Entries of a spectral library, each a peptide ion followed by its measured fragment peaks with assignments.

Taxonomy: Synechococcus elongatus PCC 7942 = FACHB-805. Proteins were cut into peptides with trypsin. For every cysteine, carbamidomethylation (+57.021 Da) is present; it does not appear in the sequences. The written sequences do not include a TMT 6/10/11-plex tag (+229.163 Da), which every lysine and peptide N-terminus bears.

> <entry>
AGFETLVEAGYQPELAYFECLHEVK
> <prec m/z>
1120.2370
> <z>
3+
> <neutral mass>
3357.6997
       MZ    Height       ion
  110.072        41     Imm-H
  120.081        24     Imm-F
  136.076        97     Imm-Y
  175.119        35
  185.092        14
  193.098        14
  199.108        14 internal-PE-CO
  227.103        50 internal-PE
  229.119        15 internal-VE
  230.170       100 intact tag
  248.181        62
  292.129        13 internal-YQ
  340.187        31 internal-PEL
  376.276        60        y1
  411.224        14 internal-PELA
  413.185        17
  415.734        12
  424.740        15
  470.207        33
  474.275        23
  475.345        42        y2
  520.288        25
  520.829        15
  538.796        14
  580.365        11
  594.363        22
  604.387        44        y3
  634.340        28        b4
  636.350        14
  643.898        18
  650.347        62
  699.881        63
  735.387        59        b5
  741.446        60        y4
  756.423        40
  820.478        13        a6
  821.944        13
  848.472        77        b6
  854.531        16        y5
  857.963        14
  947.540        53        b7
 1014.560        19        y6
 1076.584        43        b8
 1143.600        19        y7
 1147.620        27        b9
 1204.642        51       b10
 1206.716        24
 1288.794        18
 1290.669        16        y8
 1291.673        20   y8 iso1
 1339.713        13       a11
 1367.710        22       b11
 1387.860        12
 1453.736        17        y9
 1454.736        18   y9 iso1
 1492.832        14
 1493.830        20
 1495.763        27       b12
 1496.768        28  b12 iso1
 1524.772        12       y10
 1525.775        19  y10 iso1
 1550.927        17
 1863.955        20       y13
 1864.958        30  y13 iso1
Confidence: 0.99

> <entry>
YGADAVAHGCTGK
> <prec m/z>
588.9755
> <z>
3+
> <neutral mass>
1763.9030
       MZ    Height       ion
  110.072       100     Imm-H
  134.186         4
  140.788         5
  173.149         6
  173.919         5
  175.119        12
  181.108         5 internal-AH-CO
  193.401         5
  195.088         8 internal-HG
  198.318         5
  203.517         5
  209.103         6 internal-AH
  230.170        66 intact tag
  245.181        22
  248.181        71
  317.275        13
  327.158        18
  331.405         5
  339.257        21
  359.250         8    y1-NH3
  376.276        10        y1
  383.196         8
  383.249         5
  431.339        16
  433.296        14        y2
  444.731        20      y6++
  475.331        10
  534.345        19        y3
  636.320        38        b4
  674.759        17
  674.798         6
  694.372        11        y4
  707.357        49        b5
  751.397        50        y5
  806.426        29        b6
  877.461        27        b7
  888.456        12        y6
 1021.552         5
 1023.564         6
 1217.223         6
 1311.468         5
 1425.459         6
Confidence: 0.99

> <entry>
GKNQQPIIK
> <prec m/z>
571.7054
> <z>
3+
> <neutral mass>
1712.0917
       MZ    Height       ion
  113.522         1
  122.086         4
  144.456         1
  151.234         1
  166.195         1
  166.858         1
  173.150         2
  175.119         2
  183.149         1
  186.153         5
  188.160         2
  199.534         1
  211.144         2
  212.307         3
  212.316        20
  215.543         1
  228.134         1
  229.167         1
  230.170       100 intact tag
  239.502         1
  245.181         2      y2++
  247.197        69
  248.181        10
  267.539         1
  273.176         1
  335.242         2
  364.147         6
  375.184         1
  376.276        10        y1
  379.750         3      b3++
  407.169         1
  429.781         2
  437.287         5
  438.255        49
  443.780         7      b4++
  452.292         5
  456.282         1
  462.171         1
  489.360        10        y2
  493.811        16
  507.809        15      b5++
  553.300         1
  556.837         2
  566.030         8  p-NH3+++
  602.444         2        y3
  604.367         2  b7-NH3++
  612.877         5      b7++
  699.497        18        y4
  732.433         3
  742.469         3
  758.492         2        b3
  771.985         2
  778.490         3
  778.992         4
  779.997        15
  812.464         1
  860.492         3
  886.551         3        b4
 1014.606         1        b5
 1329.800         1
 1404.861         4
Confidence: 0.99